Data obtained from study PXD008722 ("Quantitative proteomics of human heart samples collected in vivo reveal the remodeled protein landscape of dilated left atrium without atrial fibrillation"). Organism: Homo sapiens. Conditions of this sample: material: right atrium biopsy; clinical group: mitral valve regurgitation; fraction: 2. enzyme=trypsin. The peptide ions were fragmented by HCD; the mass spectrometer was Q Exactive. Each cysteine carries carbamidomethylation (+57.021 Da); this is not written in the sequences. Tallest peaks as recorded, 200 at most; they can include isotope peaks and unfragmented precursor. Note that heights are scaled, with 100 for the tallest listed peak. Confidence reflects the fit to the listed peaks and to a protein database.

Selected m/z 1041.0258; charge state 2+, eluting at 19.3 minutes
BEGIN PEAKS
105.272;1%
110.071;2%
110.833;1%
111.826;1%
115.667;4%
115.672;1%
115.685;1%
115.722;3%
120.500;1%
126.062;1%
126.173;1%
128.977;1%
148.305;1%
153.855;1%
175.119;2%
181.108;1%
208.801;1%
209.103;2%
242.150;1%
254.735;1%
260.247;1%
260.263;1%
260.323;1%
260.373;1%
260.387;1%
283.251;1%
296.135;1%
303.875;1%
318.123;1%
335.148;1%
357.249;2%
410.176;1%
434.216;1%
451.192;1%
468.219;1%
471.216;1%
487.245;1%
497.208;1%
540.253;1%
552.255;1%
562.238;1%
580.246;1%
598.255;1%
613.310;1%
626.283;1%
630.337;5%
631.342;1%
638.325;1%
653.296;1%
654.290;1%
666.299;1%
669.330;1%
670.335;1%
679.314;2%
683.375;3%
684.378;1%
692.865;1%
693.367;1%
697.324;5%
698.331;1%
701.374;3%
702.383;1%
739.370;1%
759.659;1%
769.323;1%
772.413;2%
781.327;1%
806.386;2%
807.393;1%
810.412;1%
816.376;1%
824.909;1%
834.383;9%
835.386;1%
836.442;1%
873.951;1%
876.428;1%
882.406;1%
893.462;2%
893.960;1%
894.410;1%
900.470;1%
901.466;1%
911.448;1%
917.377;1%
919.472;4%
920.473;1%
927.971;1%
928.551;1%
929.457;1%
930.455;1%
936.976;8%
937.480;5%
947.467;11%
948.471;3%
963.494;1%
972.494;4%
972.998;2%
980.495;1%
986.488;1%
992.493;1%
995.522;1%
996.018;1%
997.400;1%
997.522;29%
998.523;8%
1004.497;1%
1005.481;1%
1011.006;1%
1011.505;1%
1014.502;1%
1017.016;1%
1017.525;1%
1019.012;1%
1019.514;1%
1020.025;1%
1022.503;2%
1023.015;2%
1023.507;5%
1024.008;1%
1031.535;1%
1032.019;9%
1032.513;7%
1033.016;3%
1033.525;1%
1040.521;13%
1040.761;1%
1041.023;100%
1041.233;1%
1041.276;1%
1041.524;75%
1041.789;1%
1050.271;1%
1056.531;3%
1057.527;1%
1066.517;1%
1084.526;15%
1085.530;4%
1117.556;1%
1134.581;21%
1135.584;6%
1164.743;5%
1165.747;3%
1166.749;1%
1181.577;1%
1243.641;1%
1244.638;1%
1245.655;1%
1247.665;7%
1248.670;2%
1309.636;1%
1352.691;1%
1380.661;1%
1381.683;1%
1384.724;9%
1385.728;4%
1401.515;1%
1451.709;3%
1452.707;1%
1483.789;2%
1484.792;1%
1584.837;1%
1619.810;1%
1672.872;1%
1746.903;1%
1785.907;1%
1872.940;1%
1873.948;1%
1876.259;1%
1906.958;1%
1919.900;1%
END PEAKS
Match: HASGGSTVHIHPQAAPVVCR
Assignment confidence: high, 99%
Formula: C88H141N31O26S; Monoisotopic mass: 2080.0385 Da; Matched intensity: 84%; Bond coverage: 17 of 19; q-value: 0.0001; Observed mass: 2080.037 Da
Peak annotations: 175.119 = y1; 335.148 = y2; 434.216 = y3; 630.337 = y5; 701.374 = y6; 772.413 = y7; 900.470 = y8; 997.522 = y9; 1134.581 = y10; 1247.665 = y11; 1384.724 = y12; 692.865 = y12^2+; 1483.789 = y13; 1584.837 = y14; 836.442 = y15^2+; 1785.907 = y17; 893.462 = y17^2+; 1872.940 = y18; 936.976 = y18^2+; 972.494 = y19^2+; 209.103 = b2; 296.135 = b3; 410.176 = b5; 497.208 = b6; 598.255 = b7; 697.324 = b8; 834.383 = b9; 947.467 = b10; 1084.526 = b11; 1181.577 = b12; 1309.636 = b13; 1380.661 = b14; 1451.709 = b15; 1746.903 = b18; 873.951 = b18^2+; 318.123 = y2-NH3; 613.310 = y5-NH3; 980.495 = y9-NH3; 1117.556 = y10-NH3; 927.971 = y18-H2O^2+; 963.494 = y19-H2O^2+; 580.246 = b7-H2O; 679.314 = b8-H2O; 816.376 = b9-H2O; 929.457 = b10-H2O; 1066.517 = b11-H2O; 181.108 = a2; 669.330 = a8; 806.386 = a9; 919.472 = a10; 1056.531 = a11; 1032.019 = p-H2O^2+; 1041.023 = p^2+; 110.071 = immonium H; 631.342 = y5 iso1; 670.335 = a8 iso1; 693.367 = y12^2+ iso1; 698.331 = b8 iso1; 702.383 = y6 iso1; 807.393 = a9 iso1; 835.386 = b9 iso1; 893.960 = y17^2+ iso1; 901.466 = y8 iso1; 920.473 = a10 iso1; 930.455 = b10-H2O iso1; 937.480 = y18^2+ iso1; 948.471 = b10 iso1; 972.998 = y19^2+ iso1; 998.523 = y9 iso1; 1032.513 = p-H2O^2+ iso1; 1033.016 = p-H2O^2+ iso2; 1033.525 = p-H2O^2+ iso3; 1041.524 = p^2+ iso1; 1057.527 = a11 iso1; 1085.530 = b11 iso1; 1135.584 = y10 iso1; 1248.670 = y11 iso1; 1385.728 = y12 iso1; 1452.707 = b15 iso1; 1484.792 = y13 iso1; 1873.948 = y18 iso1